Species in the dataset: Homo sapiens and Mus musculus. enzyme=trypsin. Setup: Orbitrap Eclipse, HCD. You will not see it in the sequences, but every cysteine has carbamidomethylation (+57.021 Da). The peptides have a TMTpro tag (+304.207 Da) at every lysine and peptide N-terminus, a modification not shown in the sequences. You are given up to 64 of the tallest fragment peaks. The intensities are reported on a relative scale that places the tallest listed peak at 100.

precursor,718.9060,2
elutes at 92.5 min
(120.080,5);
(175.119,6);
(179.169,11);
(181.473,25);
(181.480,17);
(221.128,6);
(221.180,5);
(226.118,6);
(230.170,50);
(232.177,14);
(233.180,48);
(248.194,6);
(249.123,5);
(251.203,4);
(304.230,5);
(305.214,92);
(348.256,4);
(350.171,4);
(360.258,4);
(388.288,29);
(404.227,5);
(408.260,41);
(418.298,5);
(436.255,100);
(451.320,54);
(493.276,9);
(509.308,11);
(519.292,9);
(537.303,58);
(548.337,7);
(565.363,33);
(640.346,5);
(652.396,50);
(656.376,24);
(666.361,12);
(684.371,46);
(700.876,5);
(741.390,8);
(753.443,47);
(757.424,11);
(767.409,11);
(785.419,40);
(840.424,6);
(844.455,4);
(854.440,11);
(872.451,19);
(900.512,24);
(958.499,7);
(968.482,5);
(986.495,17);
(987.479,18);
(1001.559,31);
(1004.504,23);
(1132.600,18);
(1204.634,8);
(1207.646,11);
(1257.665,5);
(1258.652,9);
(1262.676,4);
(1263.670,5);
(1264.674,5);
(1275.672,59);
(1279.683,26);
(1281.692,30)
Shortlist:
- MTFTSNK, probability 0.99
Molecular formula: C51[13C]14H107N11[15N]4O18S | Monoisotopic mass: 1435.7990 Da | Precursor mass error: -1.1 ppm | Intensity explained: 61% | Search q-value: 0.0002 | Neutral mass: 1435.797 Da
Ion assignments:
(120.080,5) imm F;
(175.119,6) ?;
(179.169,11) ?;
(181.473,25) ?;
(181.480,17) ?;
(221.128,6) int. TF-CO;
(221.180,5) ?;
(226.118,6) ?;
(230.170,50) ?;
(232.177,14) ?;
(233.180,48) ?;
(248.194,6) ?;
(249.123,5) int. TF;
(251.203,4) ?;
(304.230,5) ?;
(305.214,92) cleaved tag;
(348.256,4) ?;
(350.171,4) int. TFT;
(360.258,4) ?;
(388.288,29) ?;
(404.227,5) ?;
(408.260,41) a1;
(418.298,5) ?;
(436.255,100) b1;
(451.320,54) y1;
(493.276,9) ?;
(509.308,11) a2;
(519.292,9) b2-H2O;
(537.303,58) b2;
(548.337,7) y2-NH3;
(565.363,33) y2;
(640.346,5) ?;
(652.396,50) y3;
(656.376,24) a3;
(666.361,12) b3-H2O;
(684.371,46) b3;
(700.876,5) ?;
(741.390,8) ?;
(753.443,47) y4;
(757.424,11) a4;
(767.409,11) b4-H2O;
(785.419,40) b4;
(840.424,6) ?;
(844.455,4) a5;
(854.440,11) b5-H2O;
(872.451,19) b5;
(900.512,24) y5;
(958.499,7) a6;
(968.482,5) b6-H2O;
(986.495,17) b6;
(987.479,18) ?;
(1001.559,31) y6;
(1004.504,23) ?;
(1132.600,18) ?;
(1204.634,8) ?;
(1207.646,11) ?;
(1257.665,5) ?;
(1258.652,9) ?;
(1262.676,4) ?;
(1263.670,5) ?;
(1264.674,5) ?;
(1275.672,59) ?;
(1279.683,26) ?;
(1281.692,30) ?